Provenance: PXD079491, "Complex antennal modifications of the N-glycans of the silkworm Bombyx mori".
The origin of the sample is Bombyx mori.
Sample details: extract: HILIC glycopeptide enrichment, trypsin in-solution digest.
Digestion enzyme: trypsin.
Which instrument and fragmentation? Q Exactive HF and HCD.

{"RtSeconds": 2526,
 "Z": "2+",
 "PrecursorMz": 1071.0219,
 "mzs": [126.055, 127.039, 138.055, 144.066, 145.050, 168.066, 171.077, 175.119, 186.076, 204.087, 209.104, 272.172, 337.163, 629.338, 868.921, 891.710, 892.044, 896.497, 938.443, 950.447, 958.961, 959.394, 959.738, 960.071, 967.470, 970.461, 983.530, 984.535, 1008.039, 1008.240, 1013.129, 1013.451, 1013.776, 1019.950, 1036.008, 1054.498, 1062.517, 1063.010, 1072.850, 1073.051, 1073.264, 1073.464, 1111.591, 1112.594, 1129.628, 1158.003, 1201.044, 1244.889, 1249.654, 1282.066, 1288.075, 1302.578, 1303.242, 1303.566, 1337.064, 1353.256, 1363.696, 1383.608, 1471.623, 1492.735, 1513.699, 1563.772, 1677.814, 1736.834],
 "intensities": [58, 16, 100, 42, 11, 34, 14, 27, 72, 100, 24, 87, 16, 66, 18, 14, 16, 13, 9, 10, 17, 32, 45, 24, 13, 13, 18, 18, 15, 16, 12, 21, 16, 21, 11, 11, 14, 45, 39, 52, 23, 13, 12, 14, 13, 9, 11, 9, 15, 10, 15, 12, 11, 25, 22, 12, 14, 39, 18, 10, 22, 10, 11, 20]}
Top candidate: AHQQNAENHQSGPIPGGSGVR - very likely, 90%
Mods: none | Elemental formula: C87H137N33O31 | Mass error: +6.3 ppm | Matched intensity: 13% | Observed mass: 2140.029 Da | Stretches of unproven order: A1-H2, Q4-H9, G12-I14, P15-V20
Ions assigned: y1 175.119 | b2 209.104 | b3 337.163 | y7 629.338 | y10 896.497 | y11 983.530 | y11 13C 984.535 | y12 1111.591 | y12 13C 1112.594